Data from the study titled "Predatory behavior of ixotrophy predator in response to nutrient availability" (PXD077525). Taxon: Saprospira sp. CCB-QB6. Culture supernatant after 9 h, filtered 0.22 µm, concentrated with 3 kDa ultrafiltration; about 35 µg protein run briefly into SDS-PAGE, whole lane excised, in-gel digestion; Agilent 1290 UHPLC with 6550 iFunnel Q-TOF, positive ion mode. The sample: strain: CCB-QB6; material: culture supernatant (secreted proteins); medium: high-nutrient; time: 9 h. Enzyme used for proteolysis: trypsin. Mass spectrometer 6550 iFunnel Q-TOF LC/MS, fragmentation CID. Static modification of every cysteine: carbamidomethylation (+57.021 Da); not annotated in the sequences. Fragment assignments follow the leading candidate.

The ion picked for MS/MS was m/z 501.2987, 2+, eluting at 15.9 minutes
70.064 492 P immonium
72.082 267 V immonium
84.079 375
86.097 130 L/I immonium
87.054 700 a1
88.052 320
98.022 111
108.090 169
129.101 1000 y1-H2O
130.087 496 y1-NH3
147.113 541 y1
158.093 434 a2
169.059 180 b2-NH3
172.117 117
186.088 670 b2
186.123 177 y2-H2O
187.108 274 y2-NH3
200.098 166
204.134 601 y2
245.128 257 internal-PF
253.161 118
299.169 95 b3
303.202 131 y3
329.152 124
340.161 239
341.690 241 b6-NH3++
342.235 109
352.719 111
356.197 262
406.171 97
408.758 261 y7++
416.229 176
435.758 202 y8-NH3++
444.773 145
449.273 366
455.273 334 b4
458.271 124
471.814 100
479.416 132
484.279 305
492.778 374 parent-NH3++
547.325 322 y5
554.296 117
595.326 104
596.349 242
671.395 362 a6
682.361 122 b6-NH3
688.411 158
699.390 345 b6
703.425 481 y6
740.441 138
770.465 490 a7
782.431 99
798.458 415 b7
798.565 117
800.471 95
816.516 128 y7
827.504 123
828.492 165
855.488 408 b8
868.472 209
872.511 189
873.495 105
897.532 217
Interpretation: NAIRPFVGK (prob. 0.99)
Modifications: none; Precursor mass error: +1.0 ppm; Share of listed intensity explained: 66%; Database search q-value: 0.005